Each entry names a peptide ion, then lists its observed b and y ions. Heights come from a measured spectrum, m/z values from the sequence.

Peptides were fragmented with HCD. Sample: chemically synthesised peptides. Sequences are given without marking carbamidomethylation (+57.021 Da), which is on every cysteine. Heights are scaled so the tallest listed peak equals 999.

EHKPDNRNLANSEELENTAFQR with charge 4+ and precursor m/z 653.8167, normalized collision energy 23
• 175.119 / 62 [y1]
• 267.109 / 62 [b2]
• 303.178 / 94 [y2]
• 368.690 / 94 [y6^2+]
• 395.204 / 31 [b3]
• 433.212 / 62 [y7^2+]
• 450.246 / 343 [y3]
• 502.575 / 94 [b13^3+]
• 521.283 / 437 [y4]
• 545.589 / 281 [b14^3+]
• 583.283 / 219 [b15^3+]
• 607.283 / 31 [b5]
• 622.331 / 281 [y5]
• 626.298 / 343 [b16^3+]
• 645.321 / 531 [b11^2+]
• 664.312 / 125 [b17^3+]
• 688.837 / 31 [b12^2+]
• 697.995 / 343 [b18^3+]
• 719.334 / 156 [y12^2+]
• 736.374 / 468 [y6]
• 753.358 / 187 [b13^2+]
• 817.880 / 999 [b14^2+]
• 865.416 / 406 [y7]
• 874.422 / 500 [b15^2+]
• 938.943 / 281 [b16^2+]
• 978.500 / 62 [y8]
• 995.964 / 125 [b17^2+]
• 1107.543 / 31 [y9]

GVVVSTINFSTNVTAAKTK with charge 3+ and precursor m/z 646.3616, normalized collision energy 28
• 147.113 / 93 [y1]
• 157.097 / 209 [b2]
• 248.160 / 93 [y2]
• 256.166 / 511 [b3]
• 355.234 / 70 [b4]
• 376.255 / 46 [y3]
• 447.293 / 46 [y4]
• 518.330 / 46 [y5]
• 584.322 / 46 [y11^2+]
• 641.344 / 186 [y12^2+]
• 697.886 / 163 [y13^2+]
• 748.409 / 163 [y14^2+]
• 791.925 / 999 [y15^2+]
• 841.460 / 581 [y16^2+]
• 890.994 / 232 [y17^2+]
• 933.536 / 70 [y9]
• 1020.568 / 209 [y10]
• 1167.637 / 116 [y11]
• 1281.680 / 163 [y12]

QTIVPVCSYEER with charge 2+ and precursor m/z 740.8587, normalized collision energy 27
• 175.119 / 20 [y1]
• 230.114 / 120 [b2]
• 304.162 / 20 [y2]
• 343.198 / 160 [b3]
• 442.266 / 80 [b4]
• 520.229 / 190 [y8^2+]
• 569.763 / 40 [y9^2+]
• 683.299 / 20 [y5]
• 843.330 / 50 [y6]
• 942.399 / 20 [y7]
• 1039.451 / 999 [y8]
• 1138.520 / 150 [y9]
• 1251.604 / 80 [y10]